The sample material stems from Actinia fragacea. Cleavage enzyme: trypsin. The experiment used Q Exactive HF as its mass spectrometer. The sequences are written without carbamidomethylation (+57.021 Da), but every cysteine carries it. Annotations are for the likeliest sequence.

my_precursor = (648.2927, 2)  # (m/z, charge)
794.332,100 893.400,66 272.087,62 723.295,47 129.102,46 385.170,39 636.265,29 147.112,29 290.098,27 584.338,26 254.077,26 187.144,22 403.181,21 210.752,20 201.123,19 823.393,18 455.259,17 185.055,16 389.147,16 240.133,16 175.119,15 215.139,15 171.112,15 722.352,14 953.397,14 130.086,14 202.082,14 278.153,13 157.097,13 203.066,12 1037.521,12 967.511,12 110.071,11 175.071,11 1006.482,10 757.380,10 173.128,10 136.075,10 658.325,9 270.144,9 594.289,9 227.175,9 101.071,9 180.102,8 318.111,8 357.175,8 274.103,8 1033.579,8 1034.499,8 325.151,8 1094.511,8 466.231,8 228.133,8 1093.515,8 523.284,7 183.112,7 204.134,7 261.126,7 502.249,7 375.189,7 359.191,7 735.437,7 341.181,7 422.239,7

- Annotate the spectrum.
  y1 +K at 147.112 | y2 +M at 278.153 | y6 at 636.265 | y7 +S at 723.295 | y8 +A at 794.332 | y9 +V at 893.400 | y10 +L at 1006.482 | y11 +S at 1093.515 | b2 +DS at 203.066 | b3 +S at 290.098 | b4 +L at 403.181 | b5 +V at 502.249 | y1-H2O at 129.102 | y1-NH3 at 130.086 | y2-NH3 at 261.126 | b2-H2O at 185.055 | b3-H2O at 272.087 | b4-H2O at 385.170 | a2 at 175.071 | a4 at 375.189 | int(VA) at 171.112 | int(SL-CO) at 173.128 | int(SL-H2O) at 183.112 | int(SL) at 201.123 | int(SGG) at 202.082 | y11 isotope at 1094.511

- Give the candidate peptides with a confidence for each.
  * DSSLVASGGDEMK (confidence 0.99)